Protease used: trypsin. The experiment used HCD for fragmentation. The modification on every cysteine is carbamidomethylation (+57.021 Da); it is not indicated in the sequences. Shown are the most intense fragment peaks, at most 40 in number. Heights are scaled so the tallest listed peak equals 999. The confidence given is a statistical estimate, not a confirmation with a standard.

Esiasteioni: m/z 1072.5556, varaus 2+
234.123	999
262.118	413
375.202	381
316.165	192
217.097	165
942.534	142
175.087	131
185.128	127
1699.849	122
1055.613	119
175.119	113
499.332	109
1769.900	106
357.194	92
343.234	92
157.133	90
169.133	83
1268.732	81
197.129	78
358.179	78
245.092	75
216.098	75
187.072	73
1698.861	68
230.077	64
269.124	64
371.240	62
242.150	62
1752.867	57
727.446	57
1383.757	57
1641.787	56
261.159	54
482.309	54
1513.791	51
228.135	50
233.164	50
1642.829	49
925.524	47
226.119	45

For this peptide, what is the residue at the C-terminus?
Lysine, symbol K.

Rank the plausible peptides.
NFLAGEEDNVISQVERPVK [99%]

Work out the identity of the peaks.
343.23 y3
499.33 y4
727.45 y6
942.53 y8
1055.61 y9
1268.73 y11
1383.76 y12
1698.86 y15
1769.90 y16
262.12 b2
375.20 b3
482.31 y4-NH3
1752.87 y16-NH3
245.09 b2-NH3
357.19 b3-H2O
358.18 b3-NH3
234.12 a2
157.13 LA-CO internal
169.13 PV-CO internal
185.13 LA internal
187.07 GE internal
197.13 PV internal
216.10 SQ internal
228.14 QV internal
230.08 DN internal
233.16 FL-CO internal
242.15 LAG internal
261.16 FL internal

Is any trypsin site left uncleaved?
No missed cleavages.

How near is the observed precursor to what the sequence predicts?
Compared with the calculated m/z (1072.5527), the error amounts to +2.7 ppm.

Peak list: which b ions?
b2 and b3.

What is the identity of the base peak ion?
The peak at m/z 234.123 is assigned to a2, which represents the first 2 residues (NF), charge 1+, minus CO.